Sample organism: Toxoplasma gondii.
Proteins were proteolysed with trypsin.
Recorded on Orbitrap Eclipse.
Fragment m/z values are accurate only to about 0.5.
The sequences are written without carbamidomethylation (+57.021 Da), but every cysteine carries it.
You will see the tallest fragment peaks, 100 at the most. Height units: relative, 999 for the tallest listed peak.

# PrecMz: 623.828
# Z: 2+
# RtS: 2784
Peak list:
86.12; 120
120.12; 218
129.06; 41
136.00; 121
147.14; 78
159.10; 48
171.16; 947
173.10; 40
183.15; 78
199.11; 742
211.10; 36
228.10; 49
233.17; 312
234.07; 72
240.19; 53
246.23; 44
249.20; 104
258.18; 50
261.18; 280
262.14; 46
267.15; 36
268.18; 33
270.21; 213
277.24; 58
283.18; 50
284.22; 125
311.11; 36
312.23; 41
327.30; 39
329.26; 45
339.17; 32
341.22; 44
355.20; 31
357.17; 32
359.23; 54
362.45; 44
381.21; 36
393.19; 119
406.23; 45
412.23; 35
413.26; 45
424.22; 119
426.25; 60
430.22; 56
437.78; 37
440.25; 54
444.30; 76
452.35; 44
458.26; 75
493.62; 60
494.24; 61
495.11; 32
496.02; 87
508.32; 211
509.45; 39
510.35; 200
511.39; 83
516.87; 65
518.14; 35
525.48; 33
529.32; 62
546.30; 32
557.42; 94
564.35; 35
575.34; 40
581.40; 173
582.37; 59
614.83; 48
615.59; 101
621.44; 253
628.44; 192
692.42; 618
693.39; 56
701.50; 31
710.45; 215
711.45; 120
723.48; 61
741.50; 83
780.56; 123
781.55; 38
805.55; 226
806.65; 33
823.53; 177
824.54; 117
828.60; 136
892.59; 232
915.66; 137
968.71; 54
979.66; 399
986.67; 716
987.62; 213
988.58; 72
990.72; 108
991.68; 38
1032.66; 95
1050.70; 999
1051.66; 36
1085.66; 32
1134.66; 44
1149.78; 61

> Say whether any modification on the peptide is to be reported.
No, none.

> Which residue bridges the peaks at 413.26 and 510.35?
It works out to 97.09, which fits proline (P) (residue mass 97.05).

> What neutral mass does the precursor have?
A neutral mass of 1245.641 Da follows from (m/z − 1.00728) × 2.

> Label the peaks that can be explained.
147.14 y1 +K | 284.22 y2 +H | 413.26 y3 +E | 510.35 y4 +P | 581.40 y5 +A | 710.45 y6 +E | 823.53 y7 +L | 986.67 y8 +Y | 261.18 b2 +LF | 424.22 b3 +Y | 564.35 y5-NH3 | 692.42 y6-H2O | 805.55 y7-H2O | 406.23 b3-H2O | 233.17 a2 | 120.12 immonium F | 511.39 y4+i | 582.37 y5+i | 711.45 y6+i | 806.65 y7-H2O+i | 824.54 y7+i | 987.62 y8+i

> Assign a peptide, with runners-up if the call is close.
LFYLEAPEHK
Estimated probability: 99%
Runners-up: nothing close

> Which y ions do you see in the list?
y1, y2, y3, y4, y5, y6, y7 and y8.

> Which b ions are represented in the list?
b2 and b3.

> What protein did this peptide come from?
Transmembrane protein (TGME49_229920, A0A125YS26), residues 287 to 296.

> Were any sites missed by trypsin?
No site was missed.